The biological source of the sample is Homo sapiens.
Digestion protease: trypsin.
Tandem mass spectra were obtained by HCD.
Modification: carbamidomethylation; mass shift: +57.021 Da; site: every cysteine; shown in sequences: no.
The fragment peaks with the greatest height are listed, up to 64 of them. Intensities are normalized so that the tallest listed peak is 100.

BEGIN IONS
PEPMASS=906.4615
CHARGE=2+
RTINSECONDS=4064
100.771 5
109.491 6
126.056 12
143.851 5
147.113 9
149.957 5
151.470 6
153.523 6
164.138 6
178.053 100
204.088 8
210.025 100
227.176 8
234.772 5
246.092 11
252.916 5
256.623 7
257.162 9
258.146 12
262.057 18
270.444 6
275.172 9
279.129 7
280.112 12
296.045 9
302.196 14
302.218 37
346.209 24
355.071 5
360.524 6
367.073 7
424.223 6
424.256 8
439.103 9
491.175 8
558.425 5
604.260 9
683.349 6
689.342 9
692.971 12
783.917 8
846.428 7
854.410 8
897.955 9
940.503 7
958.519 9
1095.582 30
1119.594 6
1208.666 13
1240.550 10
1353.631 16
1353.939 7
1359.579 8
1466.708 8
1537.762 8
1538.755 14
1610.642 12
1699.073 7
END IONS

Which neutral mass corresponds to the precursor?
Multiplying (m/z − 1.00728) by 2 gives a neutral mass of 1810.908 Da.

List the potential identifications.
MNMNILHQEELIAQK
How sure: firm
Could also be: nothing close

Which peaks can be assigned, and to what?
147.113  y1
246.092  b2
257.162  y2-H2O
258.146  y2-NH3
275.172  y2
346.209  y3
491.175  b4
604.260  b5
783.917  y13(2+)
854.410  b7
897.955  precursor-NH3(2+)
940.503  y8-H2O
958.519  y8
1095.582  y9
1208.666  y10
1240.550  b10
1353.631  b11
1466.708  b12
1537.762  b13
1538.755  b13 iso1

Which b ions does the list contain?
b2, b4, b5, b7, b10, b11, b12 and b13.

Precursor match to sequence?
Error +0.8 ppm vs. calculated m/z 906.4608.

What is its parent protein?
SURP and G-patch domain-containing protein 1 (SUGP1, Q8IWZ8), residues 28 to 42.

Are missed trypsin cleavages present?
No missed sites.